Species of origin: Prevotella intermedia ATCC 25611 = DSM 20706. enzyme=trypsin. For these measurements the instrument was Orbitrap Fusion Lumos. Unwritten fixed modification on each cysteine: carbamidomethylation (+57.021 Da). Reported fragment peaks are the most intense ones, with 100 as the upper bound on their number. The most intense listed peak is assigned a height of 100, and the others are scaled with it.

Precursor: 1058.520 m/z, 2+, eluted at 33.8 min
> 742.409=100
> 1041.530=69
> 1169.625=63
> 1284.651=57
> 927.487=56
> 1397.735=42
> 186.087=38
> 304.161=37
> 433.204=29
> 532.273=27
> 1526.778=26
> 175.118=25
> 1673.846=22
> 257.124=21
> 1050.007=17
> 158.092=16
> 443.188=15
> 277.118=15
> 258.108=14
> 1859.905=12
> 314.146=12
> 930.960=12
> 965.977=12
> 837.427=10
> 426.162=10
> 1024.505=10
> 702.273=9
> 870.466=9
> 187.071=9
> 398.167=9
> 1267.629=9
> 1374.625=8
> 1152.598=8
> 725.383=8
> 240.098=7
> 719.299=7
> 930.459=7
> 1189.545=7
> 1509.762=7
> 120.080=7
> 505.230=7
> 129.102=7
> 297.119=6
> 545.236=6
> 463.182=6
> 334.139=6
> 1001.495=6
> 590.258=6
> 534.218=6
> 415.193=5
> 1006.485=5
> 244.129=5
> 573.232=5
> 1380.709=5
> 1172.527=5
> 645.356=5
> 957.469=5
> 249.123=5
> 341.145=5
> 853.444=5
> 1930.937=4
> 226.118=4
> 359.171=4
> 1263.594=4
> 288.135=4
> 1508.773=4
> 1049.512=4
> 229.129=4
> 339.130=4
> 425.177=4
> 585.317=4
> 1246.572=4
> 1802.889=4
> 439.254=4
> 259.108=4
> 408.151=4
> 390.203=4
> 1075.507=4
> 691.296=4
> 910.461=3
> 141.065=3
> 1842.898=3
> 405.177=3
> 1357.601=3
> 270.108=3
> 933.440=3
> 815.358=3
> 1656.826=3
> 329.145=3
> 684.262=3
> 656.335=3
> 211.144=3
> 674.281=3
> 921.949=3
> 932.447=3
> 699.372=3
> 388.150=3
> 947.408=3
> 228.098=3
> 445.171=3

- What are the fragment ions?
  175.12 [y(1) +R], 304.16 [y(2) +E], 433.20 [y(3) +E], 532.27 [y(4) +V], 645.36 [y(5) +I], 742.41 [y(6) +P], 870.47 [y(7) +Q], 927.49 [y(8) +G], 1041.53 [y(9) +N], 1169.63 [y(10) +K], 585.32 [y(10)++], 1284.65 [y(11) +D], 1397.74 [y(12) +L], 699.37 [y(12)++], 1526.78 [y(13) +E], 1673.85 [y(14) +F], 837.43 [y(14)++], 1802.89 [y(15) +E], 1859.91 [y(16) +G], 930.46 [y(16)++], 1930.94 [y(17) +A], 965.98 [y(17)++], 1001.50 [y(18)++ +A], 186.09 [b(2) +NA], 257.12 [b(3) +A], 314.15 [b(4) +G], 443.19 [b(5) +E], 590.26 [b(6) +F], 719.30 [b(7) +E], 947.41 [b(9) +LD], 1075.51 [b(10) +K], 1189.55 [b(11) +N], 1246.57 [b(12) +G], 1374.63 [b(13) +Q], 415.19 [y(3)-H2O], 725.38 [y(6)-NH3], 853.44 [y(7)-NH3], 910.46 [y(8)-NH3], 1024.51 [y(9)-NH3], 1152.60 [y(10)-NH3], 1267.63 [y(11)-NH3], 1380.71 [y(12)-NH3], 1508.77 [y(13)-H2O], 1509.76 [y(13)-NH3], 1656.83 [y(14)-NH3], 1842.90 [y(16)-NH3], 921.95 [y(16)-NH3++], 957.47 [y(17)-NH3++], 240.10 [b(3)-NH3], 297.12 [b(4)-NH3], 425.18 [b(5)-H2O], 426.16 [b(5)-NH3], 573.23 [b(6)-NH3], 702.27 [b(7)-NH3], 815.36 [b(8)-NH3], 1172.53 [b(11)-NH3], 1357.60 [b(13)-NH3], 158.09 [a(2)], 229.13 [a(3)], 1049.51 [p-H2O++], 1050.01 [p-NH3++], 187.07 [internal GE], 211.14 [internal PI], 226.12 [internal QP], 244.13 [internal DK], 249.12 [internal EF-CO], 258.11 [internal AGE], 259.11 [internal EF-H2O], 277.12 [internal EF], 329.15 [internal AAGE], 334.14 [internal GEF], 390.20 [internal FEL], 405.18 [internal AGEF], 439.25 [internal PIVE], 463.18 [internal GEFE], 505.23 [internal FELD], 120.08 [immonium F], 930.96 [y(16)++ iso1]

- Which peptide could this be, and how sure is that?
  NAAGEFELDKNGQPIVEER
Confidence in the match: confident, 99%
Could also be: none found

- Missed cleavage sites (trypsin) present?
  1 missed: after K10.

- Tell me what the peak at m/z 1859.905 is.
  The peak at m/z 1859.905 is assigned to y(16), which represents the last 16 residues (GEFELDKNGQPIVEER), charge 1+.

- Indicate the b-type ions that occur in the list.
  b2, b3, b4, b5, b6, b7, b9, b10, b11, b12 and b13.

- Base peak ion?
  m/z 742.409: y(6), the last 6 residues (PIVEER), charge 1+.